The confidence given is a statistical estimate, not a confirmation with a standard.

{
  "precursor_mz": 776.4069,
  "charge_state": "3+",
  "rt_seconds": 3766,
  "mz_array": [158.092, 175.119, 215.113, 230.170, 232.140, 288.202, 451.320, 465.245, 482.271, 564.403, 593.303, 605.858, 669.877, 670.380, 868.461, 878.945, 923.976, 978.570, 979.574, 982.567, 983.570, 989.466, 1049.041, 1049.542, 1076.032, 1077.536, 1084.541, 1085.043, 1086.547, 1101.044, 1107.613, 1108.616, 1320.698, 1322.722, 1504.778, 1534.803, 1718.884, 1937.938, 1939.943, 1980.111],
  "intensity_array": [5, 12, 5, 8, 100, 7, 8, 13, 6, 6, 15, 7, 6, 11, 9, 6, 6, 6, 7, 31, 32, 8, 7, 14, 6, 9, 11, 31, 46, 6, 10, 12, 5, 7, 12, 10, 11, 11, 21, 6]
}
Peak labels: y1-NH3 at 158.092, y1 at 175.119, y2-NH3 at 215.113, y2 at 232.140, b1 at 465.245, b2 at 593.303, y12++ at 669.877, y9 at 982.567, y9 iso1 at 983.570, b6 at 989.466
Match: [+304.2071]-C[+57.0215]QPSPDEARPLQALLDGR
Confidence in the match: 0.90
Mods: a TMTpro tag on the N-terminus and carbamidomethylation on C1 | Chemical formula: C92[13C]7H164N28[15N]2O32S | Calculated mass: 2326.2024 Da | Precursor mass error: -1.5 ppm | Backbone bonds with an ion: 6 of 17 | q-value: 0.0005

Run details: The sample under study is from Homo sapiens. Conditioned medium (secretome) of IMR-90 fibroblasts; trypsin digestion, TMT labelling, pooling and fractionation; LC-MS/MS on an Orbitrap Fusion Lumos. Conditions of this sample: strain: IMR-90; material: lung fibroblast culture supernatant (secretome); method: TMT multiplexed, Orbitrap Fusion Lumos; extract: tryptic peptides. Protease for the digest: trypsin.